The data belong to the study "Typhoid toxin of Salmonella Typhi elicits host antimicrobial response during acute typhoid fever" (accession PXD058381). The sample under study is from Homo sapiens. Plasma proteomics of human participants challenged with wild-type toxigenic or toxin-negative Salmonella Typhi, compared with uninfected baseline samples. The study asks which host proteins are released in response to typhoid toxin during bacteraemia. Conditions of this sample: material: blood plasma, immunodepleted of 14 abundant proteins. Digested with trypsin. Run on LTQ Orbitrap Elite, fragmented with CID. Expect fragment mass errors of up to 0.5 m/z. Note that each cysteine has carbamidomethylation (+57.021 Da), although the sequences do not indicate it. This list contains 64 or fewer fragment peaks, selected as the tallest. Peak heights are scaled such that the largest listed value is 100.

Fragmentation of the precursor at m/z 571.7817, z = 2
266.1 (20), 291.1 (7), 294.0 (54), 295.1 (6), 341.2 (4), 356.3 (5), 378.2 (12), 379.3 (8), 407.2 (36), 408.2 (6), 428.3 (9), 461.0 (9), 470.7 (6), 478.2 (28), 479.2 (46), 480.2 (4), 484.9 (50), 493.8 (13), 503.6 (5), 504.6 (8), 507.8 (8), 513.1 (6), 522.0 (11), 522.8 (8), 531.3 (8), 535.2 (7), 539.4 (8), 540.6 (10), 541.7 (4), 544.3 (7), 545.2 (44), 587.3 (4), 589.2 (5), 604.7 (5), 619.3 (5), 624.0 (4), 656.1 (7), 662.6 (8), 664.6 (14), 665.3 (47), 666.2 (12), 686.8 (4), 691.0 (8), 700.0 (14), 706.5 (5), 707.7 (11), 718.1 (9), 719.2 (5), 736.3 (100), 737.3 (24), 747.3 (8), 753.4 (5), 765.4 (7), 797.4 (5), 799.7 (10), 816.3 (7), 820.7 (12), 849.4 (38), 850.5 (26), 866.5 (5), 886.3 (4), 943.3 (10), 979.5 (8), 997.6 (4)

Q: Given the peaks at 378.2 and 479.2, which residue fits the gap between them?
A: The gap equals 101.0 and corresponds to threonine (T), which has a residue mass of 101.0.

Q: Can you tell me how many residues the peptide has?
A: 11 residues in total.

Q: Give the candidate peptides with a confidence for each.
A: (fo)-AGHIAWTSSGK
Reliability: fairly confident
Other possibilities: none

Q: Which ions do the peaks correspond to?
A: 266.1 is a3, 291.1 is y3, 294.0 is b3, 378.2 is y4, 407.2 is b4, 408.2 is b4 13C, 478.2 is b5, 479.2 is y5, 480.2 is y5 13C, 484.9 is y9-H2O^2+, 493.8 is y9^2+, 665.3 is y6, 666.2 is y6 13C, 736.3 is y7, 737.3 is y7 13C, 747.3 is b7-H2O, 765.4 is b7, 849.4 is y8, 850.5 is y8 13C

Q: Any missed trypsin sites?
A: No missed cleavages.

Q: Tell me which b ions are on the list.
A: b3, b4, b5 and b7.

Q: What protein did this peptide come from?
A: Apolipoprotein B-100 (APOB, P04114), residues 2916 to 2926.